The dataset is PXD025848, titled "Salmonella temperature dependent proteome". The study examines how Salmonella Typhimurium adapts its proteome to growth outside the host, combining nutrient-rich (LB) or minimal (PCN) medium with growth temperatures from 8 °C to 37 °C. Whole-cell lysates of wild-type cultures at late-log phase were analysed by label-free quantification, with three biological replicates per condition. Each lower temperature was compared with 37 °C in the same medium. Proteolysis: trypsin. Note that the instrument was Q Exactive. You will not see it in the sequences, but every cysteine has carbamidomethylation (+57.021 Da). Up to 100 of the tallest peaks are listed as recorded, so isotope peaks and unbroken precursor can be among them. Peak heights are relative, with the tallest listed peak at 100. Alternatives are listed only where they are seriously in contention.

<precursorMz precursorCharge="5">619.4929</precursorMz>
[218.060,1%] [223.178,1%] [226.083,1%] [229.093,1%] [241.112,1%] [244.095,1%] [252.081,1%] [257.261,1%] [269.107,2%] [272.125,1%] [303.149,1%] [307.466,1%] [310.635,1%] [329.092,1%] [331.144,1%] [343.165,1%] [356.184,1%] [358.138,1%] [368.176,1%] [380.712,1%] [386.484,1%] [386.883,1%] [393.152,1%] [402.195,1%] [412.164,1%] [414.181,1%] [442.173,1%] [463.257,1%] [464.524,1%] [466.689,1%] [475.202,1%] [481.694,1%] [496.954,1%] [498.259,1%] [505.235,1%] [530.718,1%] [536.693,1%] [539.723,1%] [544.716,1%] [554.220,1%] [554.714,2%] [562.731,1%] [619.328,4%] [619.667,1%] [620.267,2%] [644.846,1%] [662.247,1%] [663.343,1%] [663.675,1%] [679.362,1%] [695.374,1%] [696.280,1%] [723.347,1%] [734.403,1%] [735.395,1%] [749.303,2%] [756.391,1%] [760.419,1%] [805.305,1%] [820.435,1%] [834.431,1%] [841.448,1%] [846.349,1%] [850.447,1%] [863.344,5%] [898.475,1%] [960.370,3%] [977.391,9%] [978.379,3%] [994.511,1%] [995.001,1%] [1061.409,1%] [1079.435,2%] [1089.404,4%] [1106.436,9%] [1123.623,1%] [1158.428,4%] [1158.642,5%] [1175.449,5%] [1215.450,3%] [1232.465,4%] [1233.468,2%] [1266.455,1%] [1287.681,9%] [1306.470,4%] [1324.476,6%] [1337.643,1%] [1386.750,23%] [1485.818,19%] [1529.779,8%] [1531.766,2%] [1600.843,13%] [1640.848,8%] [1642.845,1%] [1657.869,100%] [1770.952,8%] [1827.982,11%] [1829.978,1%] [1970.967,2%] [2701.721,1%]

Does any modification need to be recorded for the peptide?
Modifications to report: none.

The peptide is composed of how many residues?
Residues: 26.

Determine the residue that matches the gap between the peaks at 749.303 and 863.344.
Observed difference: 114.041. Matching residue: asparagine (N). Residue mass: 114.043.

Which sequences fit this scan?
MHVHDENNECGIGDVVEIRECRPLSK
Probability: 99%

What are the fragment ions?
1657.869 -> y14+, 1386.750 -> y11+, 1485.818 -> y12+, 1600.843 -> y13+, 1827.982 -> y16+, 1106.436 -> b9+, 977.391 -> b8+, 1287.681 -> y10+, 1640.848 -> y14-NH3+, 1770.952 -> y15+, 1158.642 -> y9+, 863.344 -> b7+, 1089.404 -> b9-NH3+, 1306.470 -> b11-NH3+, 960.370 -> b8-NH3+, 749.303 -> b6+, 269.107 -> b2+, 1970.967 -> y17-NH3+, 663.343 -> y17+++, 820.435 -> y14-H2O++, 662.247 -> b11++, 1266.455 -> b10+, 218.060 -> int. CG, 331.144 -> int. CGI, 663.675 -> y17+++ M+1, 505.235 -> b4+, 994.511 -> y17++, 368.176 -> b3+, 380.712 -> y6++, 272.125 -> int. GDV, 760.419 -> y6+, 544.716 -> b9-H2O++, 734.403 -> y12-H2O++, 241.112 -> a2+, 244.095 -> int. EN, 226.083 -> int. EN-H2O, 386.883 -> y9+++, 310.635 -> b5++, 358.138 -> int. ENN, 229.093 -> int. NN

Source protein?
Small ribosomal subunit protein uS17 (rpsQ, P66451, Salmonella typhimurium), residues 44 to 69 (other genes whose proteins hold it: 1).